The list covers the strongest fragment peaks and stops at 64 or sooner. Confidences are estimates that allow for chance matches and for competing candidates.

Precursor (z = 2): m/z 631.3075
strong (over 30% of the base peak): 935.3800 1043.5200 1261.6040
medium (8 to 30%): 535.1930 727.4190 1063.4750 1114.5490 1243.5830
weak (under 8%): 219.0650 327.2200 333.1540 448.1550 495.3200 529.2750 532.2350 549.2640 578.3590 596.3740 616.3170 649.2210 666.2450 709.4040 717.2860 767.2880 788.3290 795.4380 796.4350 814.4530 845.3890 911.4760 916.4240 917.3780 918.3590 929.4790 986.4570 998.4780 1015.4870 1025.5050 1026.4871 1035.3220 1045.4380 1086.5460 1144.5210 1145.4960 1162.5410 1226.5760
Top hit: VVKPATMSN[Deamidated]NAE - 0.95; or VVKPATMSNN[Deamidated]AE - 0.05
PTMs: deamidation on N9
Formula: C52H88N14O20S
Calculated monoisotopic mass: 1260.6020 Da
Precursor error: -1.2 ppm
Intensity explained: 81%
Cleavages seen: 10 of 11
Source protein: Glutamyl endopeptidase (sspA, P0C1U8)
Location: 179-190
Observed mass: 1260.600 Da
Order taken from the database: P4-A5
Labelled peaks (best match):
mz,ion
1261.6040,prec
935.3800,y9
1043.5200,b10
1114.5490,b11
1063.4750,y10
727.4190,b7
535.1930,y5
814.4530,b8
917.3780,y9-H2O
767.2880,y7
666.2450,y6
929.4790,b9
1162.5410,y11
1026.4871,b10-NH3
495.3200,b5
596.3740,b6
796.4350,b8-H2O
549.2640,b11-NH3(2+)
918.3590,y9-NH3
649.2210,y6-NH3
911.4760,b9-H2O
1145.4960,y11-NH3
532.2350,y10(2+)
1144.5210,y11-H2O
709.4040,b7-H2O
1025.5050,b10-H2O
578.3590,b6-H2O

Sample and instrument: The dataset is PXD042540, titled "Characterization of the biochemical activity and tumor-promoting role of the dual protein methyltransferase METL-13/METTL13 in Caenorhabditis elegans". The origin of the sample is Caenorhabditis elegans. The protease here was Glu-C.